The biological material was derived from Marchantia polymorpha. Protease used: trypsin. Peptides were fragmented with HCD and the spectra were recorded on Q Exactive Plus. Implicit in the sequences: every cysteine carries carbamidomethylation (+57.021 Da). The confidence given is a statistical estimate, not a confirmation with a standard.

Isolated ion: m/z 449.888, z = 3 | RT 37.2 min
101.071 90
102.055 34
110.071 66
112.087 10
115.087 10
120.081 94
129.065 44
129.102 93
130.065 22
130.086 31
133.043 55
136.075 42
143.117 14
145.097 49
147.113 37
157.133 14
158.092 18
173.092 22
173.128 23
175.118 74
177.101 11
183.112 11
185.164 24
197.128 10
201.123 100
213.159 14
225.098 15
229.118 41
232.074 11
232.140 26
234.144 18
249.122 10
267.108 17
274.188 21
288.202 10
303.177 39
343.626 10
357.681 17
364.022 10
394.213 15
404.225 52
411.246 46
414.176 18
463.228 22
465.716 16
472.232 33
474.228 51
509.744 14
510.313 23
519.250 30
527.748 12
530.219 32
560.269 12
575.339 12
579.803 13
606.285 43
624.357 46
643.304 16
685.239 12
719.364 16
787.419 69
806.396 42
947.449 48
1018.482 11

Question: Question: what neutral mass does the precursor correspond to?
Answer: (m/z − 1.00728) × 3 = 1346.642 Da.

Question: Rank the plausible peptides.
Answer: VETACYNVHVR (99%)

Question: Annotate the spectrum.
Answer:
175.118: y1
274.188: y2
411.246: y3
510.313: y4
624.357: y5
787.419: y6
394.213: y6 2+
947.449: y7
474.228: y7 2+
1018.482: y8
509.744: y8 2+
560.269: y9 2+
229.118: b2
158.092: y1-NH3
465.716: y7-NH3 2+
201.123: a2
102.055: E immonium
110.071: H immonium
112.087: R-NH3 immonium
133.043: C(cam) immonium
136.075: Y immonium